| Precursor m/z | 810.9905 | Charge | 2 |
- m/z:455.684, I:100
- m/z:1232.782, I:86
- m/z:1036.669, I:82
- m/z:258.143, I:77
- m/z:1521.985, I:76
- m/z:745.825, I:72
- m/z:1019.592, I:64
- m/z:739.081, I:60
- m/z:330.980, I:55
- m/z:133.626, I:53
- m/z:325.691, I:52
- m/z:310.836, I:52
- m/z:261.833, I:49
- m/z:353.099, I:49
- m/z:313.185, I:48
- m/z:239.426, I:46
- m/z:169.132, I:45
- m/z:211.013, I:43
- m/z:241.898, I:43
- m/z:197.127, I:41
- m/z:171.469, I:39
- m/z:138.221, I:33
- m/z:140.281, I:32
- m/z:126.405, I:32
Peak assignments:
y10 1036.669
y12 +PV 1232.782
b3 +VTG 258.143
Peptide call: VTGMPVSPPLIVALVK 60%

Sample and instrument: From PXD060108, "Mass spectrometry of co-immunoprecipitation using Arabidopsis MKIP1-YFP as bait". The biological material was derived from Arabidopsis thaliana. The sample: strain: Col-0; extract: anti-YFP co-immunoprecipitate. Peptides were produced with trypsin as the protease. Data were collected on Q Exactive. Where isotope peaks gave a fragment's charge, it was converted to its singly charged m/z.